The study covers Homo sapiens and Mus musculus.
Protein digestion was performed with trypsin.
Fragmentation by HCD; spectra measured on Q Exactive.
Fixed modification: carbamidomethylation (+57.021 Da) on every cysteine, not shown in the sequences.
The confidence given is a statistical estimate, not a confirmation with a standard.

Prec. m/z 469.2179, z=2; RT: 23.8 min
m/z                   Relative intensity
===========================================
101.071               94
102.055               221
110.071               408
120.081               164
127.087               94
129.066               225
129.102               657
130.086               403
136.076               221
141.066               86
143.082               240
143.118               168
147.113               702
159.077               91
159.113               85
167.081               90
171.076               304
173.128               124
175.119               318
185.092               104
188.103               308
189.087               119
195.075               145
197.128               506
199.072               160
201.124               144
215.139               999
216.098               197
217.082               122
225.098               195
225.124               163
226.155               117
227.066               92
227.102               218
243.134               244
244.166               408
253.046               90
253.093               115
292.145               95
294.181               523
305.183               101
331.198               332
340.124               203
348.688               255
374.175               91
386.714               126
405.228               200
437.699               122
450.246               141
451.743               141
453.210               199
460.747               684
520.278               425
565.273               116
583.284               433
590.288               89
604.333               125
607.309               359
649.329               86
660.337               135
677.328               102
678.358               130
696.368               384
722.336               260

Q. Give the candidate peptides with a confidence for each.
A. NTDSPEFK
How sure: 0.99

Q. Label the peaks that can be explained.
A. 147.113 -> y(1), 129.102 -> y(1)-H2O, 294.181 -> y(2), 520.278 -> y(4), 130.086 -> y(1)-NH3, 607.309 -> y(5), 188.103 -> a(2), 722.336 -> y(6), 102.055 -> imm(E), 216.098 -> b(2), 120.081 -> imm(F), 199.072 -> b(2)-NH3, 590.288 -> y(5)-NH3

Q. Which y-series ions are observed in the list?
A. y1, y2, y4, y5 and y6.

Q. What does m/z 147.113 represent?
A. The signal at m/z 147.113 corresponds to y(1), namely the last residue (K), charge 1+.

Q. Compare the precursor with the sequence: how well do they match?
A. Compared with the calculated m/z (469.2167), the error amounts to +2.5 ppm.

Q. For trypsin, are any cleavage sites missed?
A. Zero.